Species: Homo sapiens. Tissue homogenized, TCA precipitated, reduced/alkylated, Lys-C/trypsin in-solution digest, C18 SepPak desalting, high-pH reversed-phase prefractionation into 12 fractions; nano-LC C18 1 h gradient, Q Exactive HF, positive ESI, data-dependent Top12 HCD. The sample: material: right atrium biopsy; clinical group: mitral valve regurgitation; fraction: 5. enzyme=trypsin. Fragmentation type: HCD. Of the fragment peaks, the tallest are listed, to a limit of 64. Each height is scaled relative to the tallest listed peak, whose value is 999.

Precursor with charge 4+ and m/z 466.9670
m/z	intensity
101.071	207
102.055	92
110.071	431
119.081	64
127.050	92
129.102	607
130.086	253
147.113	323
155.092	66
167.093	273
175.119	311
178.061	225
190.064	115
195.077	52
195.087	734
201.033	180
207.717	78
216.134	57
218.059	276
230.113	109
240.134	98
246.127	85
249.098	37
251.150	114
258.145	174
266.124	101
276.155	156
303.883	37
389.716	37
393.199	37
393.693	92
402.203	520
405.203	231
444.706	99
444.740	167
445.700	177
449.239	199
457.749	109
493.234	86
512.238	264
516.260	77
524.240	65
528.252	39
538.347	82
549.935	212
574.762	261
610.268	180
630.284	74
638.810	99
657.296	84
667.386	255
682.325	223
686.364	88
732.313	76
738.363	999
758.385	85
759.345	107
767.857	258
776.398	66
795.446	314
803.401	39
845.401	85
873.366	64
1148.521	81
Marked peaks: 147.113 y1, 276.155 y2, 803.401 y6, 402.203 y6^2, 524.240 y8^2, 1148.521 y9, 574.762 y9^2, 638.810 y10^2, 682.325 y11^2, 493.234 y12^3, 767.857 y13^2, 512.238 y13^3, 549.935 y14^3, 218.059 b2, 129.102 y1-H2O, 130.086 y1-NH3, 258.145 y2-H2O, 393.199 y6-H2O^2, 393.693 y6-NH3^2, 759.345 y13-NH3^2, 190.064 a2, 528.252 internal QRNE, 101.071 imm Q, 102.055 imm E
Top hit: GC(+57.02)LGNSKTEDQRNEEK
P(correct): 0.99
Chemical formula: C72H121N25O31S
Calculated monoisotopic mass: 1863.8381 Da
Cleavages seen: 10 of 15
Protein match: Guanine nucleotide-binding protein G(s) subunit alpha isoforms short (GNAS, P63092)
Species: Homo sapiens
Residues whose order the peaks leave open: G1-C2, E9-D10, Q11-E14